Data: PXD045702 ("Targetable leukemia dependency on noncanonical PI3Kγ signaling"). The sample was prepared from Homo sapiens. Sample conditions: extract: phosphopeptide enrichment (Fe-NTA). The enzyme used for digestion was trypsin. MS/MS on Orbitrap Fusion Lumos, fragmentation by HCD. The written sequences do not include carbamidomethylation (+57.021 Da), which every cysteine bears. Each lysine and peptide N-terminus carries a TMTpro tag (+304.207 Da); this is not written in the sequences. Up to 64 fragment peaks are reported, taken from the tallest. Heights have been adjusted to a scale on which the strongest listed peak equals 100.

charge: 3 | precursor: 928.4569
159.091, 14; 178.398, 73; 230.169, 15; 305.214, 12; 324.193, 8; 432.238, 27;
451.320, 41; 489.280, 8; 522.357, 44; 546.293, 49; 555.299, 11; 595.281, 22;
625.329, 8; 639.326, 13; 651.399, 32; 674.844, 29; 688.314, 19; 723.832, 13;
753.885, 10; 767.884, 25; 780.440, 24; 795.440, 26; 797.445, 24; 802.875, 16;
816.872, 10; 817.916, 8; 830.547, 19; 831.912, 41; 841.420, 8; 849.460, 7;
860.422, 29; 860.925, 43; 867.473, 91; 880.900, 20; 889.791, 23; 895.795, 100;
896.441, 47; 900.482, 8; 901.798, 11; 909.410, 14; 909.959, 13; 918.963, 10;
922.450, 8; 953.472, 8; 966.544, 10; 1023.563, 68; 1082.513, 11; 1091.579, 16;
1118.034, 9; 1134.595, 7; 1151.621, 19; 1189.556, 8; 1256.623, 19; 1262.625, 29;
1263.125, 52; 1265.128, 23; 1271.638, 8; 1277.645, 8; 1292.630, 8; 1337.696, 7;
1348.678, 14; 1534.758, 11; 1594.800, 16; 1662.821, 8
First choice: EGRFS[+79.9663]LDGEAWQGVSEEAK, probability 99%
Modified residues: phosphorylation on S5
Formula: C106[13C]14H186N27[15N]4O42P
Calculated mass: 2782.3460 Da
Source protein: Ribosomal protein S6 kinase alpha-4 (RPS6KA4, O75676)
Neutral mass: 2782.349 Da
Fragment matches:
- precursor-H3PO4+++, 895.795
- y5+, 867.473
- y7+, 1023.563
- b7-H3PO4++, 546.293
- y2+, 522.357
- b13-H3PO4++ M+1, 860.925
- y1+, 451.320
- b12-H3PO4++, 831.912
- y3+, 651.399
- b10-H3PO4++, 674.844
- b13-H3PO4++, 860.422
- b5-H3PO4++, 432.238
- b11-H3PO4++, 767.884
- y4+, 780.440
- b7++, 595.281
- b12++, 880.900
- b9++, 688.314
- y8+, 1151.621
- b7-H3PO4+, 1091.579
- y12+, 1594.800
- b10-H3PO4+, 1348.678
- b13++, 909.410
- immonium W, 159.091
- b9-H3PO4++, 639.326
- b14-H3PO4++, 909.959
- b10++, 723.832
- whole tag, 305.214
- b11-H3PO4+, 1534.758
- b17-H3PO4++, 1082.513
- y6+, 966.544
- b11++, 816.872
- b18-H3PO4++, 1118.034
- b12-H3PO4+, 1662.821
- b3++, 324.193
- b7+, 1189.556
- precursor-H2O+++, 922.450
- b9-H3PO4+, 1277.645
- b15-H3PO4++, 953.472
- y8-NH3+, 1134.595
- y9+, 1337.696
- y5-H2O+, 849.460